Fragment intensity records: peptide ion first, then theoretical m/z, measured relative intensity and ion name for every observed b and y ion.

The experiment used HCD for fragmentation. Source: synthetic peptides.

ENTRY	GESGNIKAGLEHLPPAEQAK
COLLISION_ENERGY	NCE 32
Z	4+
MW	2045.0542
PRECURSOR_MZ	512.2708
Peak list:
    147.113 = 3 (y1)
    187.071 = 23 (b2)
    218.150 = 3 (y2)
    274.103 = 1 (b3)
    322.174 = 6 (y6^2)
    346.208 = 2 (y3)
    370.701 = 56 (y7^2)
    475.251 = 4 (y4)
    495.772 = 4 (y9^2)
    546.288 = 5 (y5)
    560.293 = 3 (y10^2)
    572.653 = 1 (y16^3)
    591.660 = 1 (y17^3)
    597.299 = 3 (b12^2)
    620.671 = 11 (y18^3)
    643.341 = 26 (y6)
    645.346 = 5 (y12^2)
    653.841 = 6 (b13^2)
    680.865 = 4 (y13^2)
    740.394 = 100 (y7)
    744.912 = 5 (y14^2)
    757.384 = 2 (b8)
    853.478 = 7 (y8)
    1056.532 = 2 (b11)

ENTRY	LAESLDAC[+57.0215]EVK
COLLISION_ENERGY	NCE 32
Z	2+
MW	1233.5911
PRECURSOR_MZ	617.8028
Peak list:
    147.113 = 60 (y1)
    185.128 = 100 (b2)
    246.181 = 16 (y2)
    314.171 = 14 (b3)
    535.254 = 25 (y4)
    606.292 = 58 (y5)
    721.319 = 95 (y6)
    834.403 = 42 (y7)
    921.435 = 81 (y8)
    1050.477 = 79 (y9)
    1121.514 = 48 (y10)

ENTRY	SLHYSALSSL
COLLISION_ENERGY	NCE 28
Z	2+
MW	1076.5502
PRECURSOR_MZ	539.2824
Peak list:
    110.071 = 8 (imm H)
    132.102 = 62 (y1)
    201.123 = 16 (b2)
    219.134 = 100 (y2)
    306.166 = 21 (y3)
    338.182 = 27 (b3)
    386.703 = 6 (b7^2)
    419.250 = 2 (y4)
    430.219 = 7 (b8^2)
    473.735 = 5 (b9^2)
    501.246 = 18 (b4)
    588.278 = 16 (b5)
    659.315 = 66 (b6)
    772.399 = 75 (b7)
    859.431 = 47 (b8)
    877.441 = 7 (y8)
    946.463 = 21 (b9)

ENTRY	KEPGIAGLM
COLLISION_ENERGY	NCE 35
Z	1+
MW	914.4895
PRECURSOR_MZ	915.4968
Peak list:
    150.058 = 3 (y1)
    258.145 = 18 (b2)
    263.142 = 5 (y2)
    320.164 = 3 (y3)
    355.198 = 1 (b3)
    391.201 = 6 (y4)
    412.219 = 3 (b4)
    504.285 = 2 (y5)
    525.303 = 21 (b5)
    561.307 = 2 (y6)
    596.340 = 11 (b6)
    653.362 = 5 (b7)
    658.359 = 100 (y7)
    766.446 = 10 (b8)
    787.402 = 2 (y8)